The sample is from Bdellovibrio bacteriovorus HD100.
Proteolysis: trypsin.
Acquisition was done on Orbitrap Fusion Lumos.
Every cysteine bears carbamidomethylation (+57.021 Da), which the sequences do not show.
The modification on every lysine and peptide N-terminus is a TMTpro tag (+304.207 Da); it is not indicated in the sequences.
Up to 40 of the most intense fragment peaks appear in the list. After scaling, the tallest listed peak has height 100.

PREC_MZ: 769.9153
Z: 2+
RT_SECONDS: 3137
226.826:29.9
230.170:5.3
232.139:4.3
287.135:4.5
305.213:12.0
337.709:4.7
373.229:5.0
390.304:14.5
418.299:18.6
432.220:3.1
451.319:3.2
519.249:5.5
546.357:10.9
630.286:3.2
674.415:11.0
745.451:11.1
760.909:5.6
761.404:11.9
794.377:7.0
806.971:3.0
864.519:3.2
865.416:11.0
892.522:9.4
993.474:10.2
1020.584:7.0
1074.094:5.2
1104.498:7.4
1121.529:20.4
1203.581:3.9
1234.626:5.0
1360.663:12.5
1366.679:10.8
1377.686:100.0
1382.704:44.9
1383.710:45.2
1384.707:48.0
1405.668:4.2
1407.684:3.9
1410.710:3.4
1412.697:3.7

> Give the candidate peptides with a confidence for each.
  IQQAFQSQER, 0.99

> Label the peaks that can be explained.
- y3, 432.220
- y4, 519.249
- y6, 794.377
- y7, 865.416
- y8, 993.474
- y9, 1121.529
- b1, 418.299
- b2, 546.357
- b3, 674.415
- b4, 745.451
- b5, 892.522
- b6, 1020.584
- y2-NH3, 287.135
- y5-NH3, 630.286
- y9-NH3, 1104.498
- a1, 390.304
- prec-H2O^2+, 760.909
- prec-NH3^2+, 761.404
- cleaved tag, 305.213

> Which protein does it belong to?
histidine kinase (Bd2576, Q6MK37), residues 255 to 264.

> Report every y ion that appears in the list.
y3, y4, y6, y7, y8 and y9.